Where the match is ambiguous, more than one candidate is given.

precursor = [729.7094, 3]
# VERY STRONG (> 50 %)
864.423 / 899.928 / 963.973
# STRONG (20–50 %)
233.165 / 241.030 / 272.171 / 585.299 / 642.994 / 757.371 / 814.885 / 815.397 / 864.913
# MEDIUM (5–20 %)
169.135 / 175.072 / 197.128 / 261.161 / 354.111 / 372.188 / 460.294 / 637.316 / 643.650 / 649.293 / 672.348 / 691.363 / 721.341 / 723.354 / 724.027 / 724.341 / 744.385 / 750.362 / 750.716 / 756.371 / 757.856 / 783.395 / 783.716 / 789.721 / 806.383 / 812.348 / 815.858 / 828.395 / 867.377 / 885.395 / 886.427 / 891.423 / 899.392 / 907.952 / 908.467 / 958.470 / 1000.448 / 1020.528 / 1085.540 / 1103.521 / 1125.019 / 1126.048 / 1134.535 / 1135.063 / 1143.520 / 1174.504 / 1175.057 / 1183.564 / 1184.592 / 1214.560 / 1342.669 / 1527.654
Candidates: {"FLKAVDTNRASVGQDSPEPR": "firm"}
Mods: none
Precursor error: -0.7 ppm
Intensity explained: 54%
Bond coverage: 10 of 19
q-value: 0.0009
Protein match: Plexin domain-containing protein 2 (PLXDC2, Q6UX71)
Protein positions: 71-90
Observed mass: 2186.106 Da
Interpreted peaks: 233.165 a2, 261.161 b2, 272.171 y2, 372.188 internal SVGQ, 460.294 b4, 585.299 y5, 642.994 y18^3+, 724.027 precursor-NH3^3+, 757.371 y14^2+, 806.383 y15-NH3^2+, 814.885 y15^2+, 828.395 y7, 864.423 y16^2+, 885.395 y8, 891.423 y17-NH3^2+, 899.928 y17^2+, 958.470 b18^2+, 963.973 y18^2+, 1020.528 y19^2+

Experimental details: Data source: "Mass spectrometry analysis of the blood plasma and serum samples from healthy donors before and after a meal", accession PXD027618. Origin (species): Homo sapiens. Sample details: material: blood serum; clinical group: healthy; extract: endogenous peptides (below 10 kDa ultrafiltrate, C18 desalted). The analysis was done without digesting the sample with a protease. Mass spectrometer: Q Exactive HF.